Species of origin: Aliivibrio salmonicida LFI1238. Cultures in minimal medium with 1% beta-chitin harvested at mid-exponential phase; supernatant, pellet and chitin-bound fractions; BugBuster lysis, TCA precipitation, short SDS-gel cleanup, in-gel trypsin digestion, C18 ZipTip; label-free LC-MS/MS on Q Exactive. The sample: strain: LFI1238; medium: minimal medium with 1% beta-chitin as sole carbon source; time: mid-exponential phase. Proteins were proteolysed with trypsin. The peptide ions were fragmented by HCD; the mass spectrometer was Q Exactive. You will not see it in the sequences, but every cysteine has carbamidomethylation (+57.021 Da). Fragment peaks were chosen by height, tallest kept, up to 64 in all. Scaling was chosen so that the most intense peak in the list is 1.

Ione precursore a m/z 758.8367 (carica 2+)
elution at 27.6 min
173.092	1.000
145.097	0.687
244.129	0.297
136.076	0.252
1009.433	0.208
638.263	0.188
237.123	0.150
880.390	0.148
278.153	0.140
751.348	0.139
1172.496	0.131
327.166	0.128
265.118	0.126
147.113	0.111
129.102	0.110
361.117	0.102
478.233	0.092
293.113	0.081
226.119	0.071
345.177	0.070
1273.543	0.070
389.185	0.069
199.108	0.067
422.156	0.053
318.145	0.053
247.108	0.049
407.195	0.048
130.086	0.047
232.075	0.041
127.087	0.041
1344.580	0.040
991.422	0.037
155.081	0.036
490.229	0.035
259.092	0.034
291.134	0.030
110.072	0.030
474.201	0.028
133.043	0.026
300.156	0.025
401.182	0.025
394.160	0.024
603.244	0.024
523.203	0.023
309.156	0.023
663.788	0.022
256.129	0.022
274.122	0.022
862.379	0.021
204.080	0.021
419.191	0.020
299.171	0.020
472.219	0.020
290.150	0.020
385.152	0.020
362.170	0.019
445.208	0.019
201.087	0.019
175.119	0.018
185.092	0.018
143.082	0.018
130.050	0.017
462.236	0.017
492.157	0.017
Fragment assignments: y1-H2O at 129.10 | y1-NH3 at 130.09 | imm C(cam) at 133.04 | imm Y at 136.08 | int. AA at 143.08 | a2 at 145.10 | y1 at 147.11 | b2-H2O at 155.08 | b2 at 173.09 | int. AE at 201.09 | int. CA-CO at 204.08 | b3-H2O at 226.12 | int. CA at 232.08 | int. TY-CO at 237.12 | b3 at 244.13 | int. TY-H2O at 247.11 | int. EE at 259.09 | int. TY at 265.12 | int. IC at 274.12 | y2 at 278.15 | int. YE at 293.11 | b4-H2O at 327.17 | b4 at 345.18 | int. CAE at 361.12 | y3-H2O at 389.19 | int. TYE at 394.16 | y3 at 407.20 | int. YEE at 422.16 | int. EICA at 474.20 | y4 at 478.23 | b5-H2O at 490.23 | int. CAEM at 492.16 | int. TYEE at 523.20 | y5 at 638.26 | y11-H2O^2 at 663.79 | y6 at 751.35 | y7-H2O at 862.38 | y7 at 880.39 | y8-H2O at 991.42 | y8 at 1009.43 | y9 at 1172.50 | y10 at 1273.54 | y11 at 1344.58
Sequence: TAATYEEICAEMK (prob. 0.99)
Error: +0.2 ppm; Protein match: Glyceraldehyde-3-phosphate dehydrogenase (gap, B6ENP0); Organism: Aliivibrio salmonicida; Neutral mass: 1515.659 Da